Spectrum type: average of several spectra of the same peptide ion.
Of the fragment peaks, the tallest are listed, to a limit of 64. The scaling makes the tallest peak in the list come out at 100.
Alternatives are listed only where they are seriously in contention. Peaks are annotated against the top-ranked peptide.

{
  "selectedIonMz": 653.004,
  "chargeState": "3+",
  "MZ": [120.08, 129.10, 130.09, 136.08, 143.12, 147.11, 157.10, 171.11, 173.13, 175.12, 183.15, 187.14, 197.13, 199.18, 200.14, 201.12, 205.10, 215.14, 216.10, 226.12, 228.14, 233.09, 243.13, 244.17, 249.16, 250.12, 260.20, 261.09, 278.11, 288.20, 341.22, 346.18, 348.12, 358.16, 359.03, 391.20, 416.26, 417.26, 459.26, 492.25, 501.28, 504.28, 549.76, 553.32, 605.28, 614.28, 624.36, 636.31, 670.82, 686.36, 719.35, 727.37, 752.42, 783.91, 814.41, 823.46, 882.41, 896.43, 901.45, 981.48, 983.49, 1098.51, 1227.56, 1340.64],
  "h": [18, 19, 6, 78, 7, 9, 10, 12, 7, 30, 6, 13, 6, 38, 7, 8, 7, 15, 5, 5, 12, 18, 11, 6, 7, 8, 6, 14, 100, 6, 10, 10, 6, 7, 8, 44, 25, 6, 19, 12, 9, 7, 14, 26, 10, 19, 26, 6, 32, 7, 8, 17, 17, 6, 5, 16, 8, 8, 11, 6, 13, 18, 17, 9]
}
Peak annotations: 136.08 = imm Y, 175.12 = y1, 200.14 = internal NL-CO, 215.14 = internal LE-CO, 228.14 = internal NL, 243.13 = internal LE, 250.12 = a2, 261.09 = b2-NH3, 278.11 = b2, 288.20 = y2, 341.22 = internal NLL, 358.16 = internal LED, 391.20 = b3, 416.26 = y4, 492.25 = y9^2, 504.28 = b4, 549.76 = y10^2, 553.32 = y5, 605.28 = y11-H2O^2, 614.28 = y11^2, 624.36 = y6, 670.82 = y12^2, 727.37 = y13^2, 752.42 = y7, 783.91 = y14^2, 823.46 = y8, 983.49 = y9, 1098.51 = y10, 1227.56 = y11, 1340.64 = y12
Proposed sequence: YNLLILEDC(+57.02)AQAHGAIR (confidence 0.99)
Mods: carbamidomethylation on C9
Elemental formula: C85H137N25O26S
Calculated mass: 1955.9887 Da
Matched intensity: 65%
Bonds covered: 14 of 16
Order not fixed by the main ion series: Y1-N2, G14-A15

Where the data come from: Taxon: Escherichia coli. Fragmentation was done with HCD.